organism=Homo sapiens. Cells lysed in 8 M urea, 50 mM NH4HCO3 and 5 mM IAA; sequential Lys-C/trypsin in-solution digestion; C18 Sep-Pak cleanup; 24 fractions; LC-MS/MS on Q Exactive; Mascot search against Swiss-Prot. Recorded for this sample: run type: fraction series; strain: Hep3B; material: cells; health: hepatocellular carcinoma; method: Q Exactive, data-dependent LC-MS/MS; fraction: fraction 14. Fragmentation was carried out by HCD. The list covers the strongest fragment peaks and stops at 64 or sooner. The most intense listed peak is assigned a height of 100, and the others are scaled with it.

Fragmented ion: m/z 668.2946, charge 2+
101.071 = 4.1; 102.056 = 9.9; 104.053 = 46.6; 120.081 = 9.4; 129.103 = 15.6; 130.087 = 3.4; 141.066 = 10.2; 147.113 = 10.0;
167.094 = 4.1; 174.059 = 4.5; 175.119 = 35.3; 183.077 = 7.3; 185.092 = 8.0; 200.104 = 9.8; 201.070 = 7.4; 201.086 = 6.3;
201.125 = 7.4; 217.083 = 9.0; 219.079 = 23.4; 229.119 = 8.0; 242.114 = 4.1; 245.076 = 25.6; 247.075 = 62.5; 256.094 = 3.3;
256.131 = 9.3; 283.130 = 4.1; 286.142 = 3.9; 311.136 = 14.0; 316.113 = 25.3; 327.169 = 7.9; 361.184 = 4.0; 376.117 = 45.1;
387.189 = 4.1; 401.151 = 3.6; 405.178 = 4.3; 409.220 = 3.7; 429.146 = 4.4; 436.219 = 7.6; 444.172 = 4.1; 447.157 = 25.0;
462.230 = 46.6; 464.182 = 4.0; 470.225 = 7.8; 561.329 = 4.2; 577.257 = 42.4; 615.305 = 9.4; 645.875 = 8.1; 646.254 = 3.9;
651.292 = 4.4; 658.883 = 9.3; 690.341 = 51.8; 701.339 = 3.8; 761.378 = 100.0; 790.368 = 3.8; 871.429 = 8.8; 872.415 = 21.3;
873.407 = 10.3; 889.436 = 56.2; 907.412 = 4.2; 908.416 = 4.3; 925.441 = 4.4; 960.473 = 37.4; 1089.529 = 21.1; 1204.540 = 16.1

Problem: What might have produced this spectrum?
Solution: MDEAQALDTADR
Match confidence: 0.99

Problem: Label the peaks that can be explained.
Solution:
immonium Q	101.071
immonium E	102.056
immonium M	104.053
y1	175.119
internal EA-H2O	183.077
internal AQ	200.104
internal EA	201.086
internal LD-CO	201.125
internal DT	217.083
a2	219.079
internal LD	229.119
internal DE	245.076
b2	247.075
internal DEA	316.113
y3	361.184
b3	376.117
b4-H2O	429.146
y8-H2O++	436.219
internal DEAQ	444.172
b4	447.157
y4	462.230
y5	577.257
b6	646.254
y6	690.341
y7	761.378
y8-H2O	871.429
y8-NH3	872.415
y8	889.436
y9	960.473
y11	1204.540